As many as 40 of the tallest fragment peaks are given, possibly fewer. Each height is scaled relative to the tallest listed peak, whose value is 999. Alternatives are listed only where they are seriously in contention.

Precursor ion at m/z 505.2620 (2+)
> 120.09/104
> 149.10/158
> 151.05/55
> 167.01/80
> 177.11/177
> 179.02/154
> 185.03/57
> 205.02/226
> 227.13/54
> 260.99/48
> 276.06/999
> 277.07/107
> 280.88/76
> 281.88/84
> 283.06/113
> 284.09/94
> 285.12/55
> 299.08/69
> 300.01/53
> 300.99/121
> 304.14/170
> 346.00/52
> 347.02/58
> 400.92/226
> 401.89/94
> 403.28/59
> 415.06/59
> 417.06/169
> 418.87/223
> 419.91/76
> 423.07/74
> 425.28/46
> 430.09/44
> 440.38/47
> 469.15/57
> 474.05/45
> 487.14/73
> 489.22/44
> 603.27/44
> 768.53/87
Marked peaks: [(179.02, "y1"), (276.06, "y2"), (423.07, "y3"), (205.02, "b2"), (304.14, "b3"), (417.06, "b4"), (177.11, "a2"), (120.09, "immonium F")]
Proposed peptide: GFVILGFPC(cam) - confident, 99%
PTMs: carbamidomethylation on C9
Share of listed intensity explained: 45%
Backbone bonds with an ion: 6 of 8
Protein match: Glutathione peroxidase-like peroxiredoxin 2 (GPX2, P38143)
Position in protein: 57-65
Termini: one end was not made by the enzyme
Order not shown by the fragments: G1-F2, L5-G6

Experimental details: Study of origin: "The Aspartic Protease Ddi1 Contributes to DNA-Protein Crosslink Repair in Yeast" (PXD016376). The biological material was derived from Saccharomyces cerevisiae. Sample conditions: material: chromatin fraction. The digesting enzyme was trypsin. The mass spectrometer used was Orbitrap Fusion, with HCD as the fragmentation method. Fragments were measured at unit resolution, so match them within 0.5 m/z.